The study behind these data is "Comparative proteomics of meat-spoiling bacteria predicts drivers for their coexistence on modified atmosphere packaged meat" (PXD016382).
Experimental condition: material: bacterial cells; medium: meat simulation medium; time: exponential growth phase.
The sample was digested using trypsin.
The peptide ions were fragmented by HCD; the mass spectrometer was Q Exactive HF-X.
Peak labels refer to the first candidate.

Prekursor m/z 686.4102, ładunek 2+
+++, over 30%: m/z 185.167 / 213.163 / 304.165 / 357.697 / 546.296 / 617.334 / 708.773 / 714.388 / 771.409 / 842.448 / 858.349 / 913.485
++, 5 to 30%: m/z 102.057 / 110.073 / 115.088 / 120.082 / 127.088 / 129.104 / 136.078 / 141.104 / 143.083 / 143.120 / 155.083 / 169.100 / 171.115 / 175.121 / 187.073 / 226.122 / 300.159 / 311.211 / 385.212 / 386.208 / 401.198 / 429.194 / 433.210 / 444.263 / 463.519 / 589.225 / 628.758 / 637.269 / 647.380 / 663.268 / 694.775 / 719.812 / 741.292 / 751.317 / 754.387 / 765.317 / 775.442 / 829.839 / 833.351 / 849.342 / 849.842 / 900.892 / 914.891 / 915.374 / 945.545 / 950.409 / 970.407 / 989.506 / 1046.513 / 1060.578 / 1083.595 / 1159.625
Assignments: 647.38 y7 | 775.44 y9 | 945.55 y11 | 1060.58 y12 | 213.16 b2 | 129.10 y1-H2O | 185.17 a2
Top hit: VLVN[+0.9840]GIGAAGVATTK 0.65
Observed mass: 1370.806 Da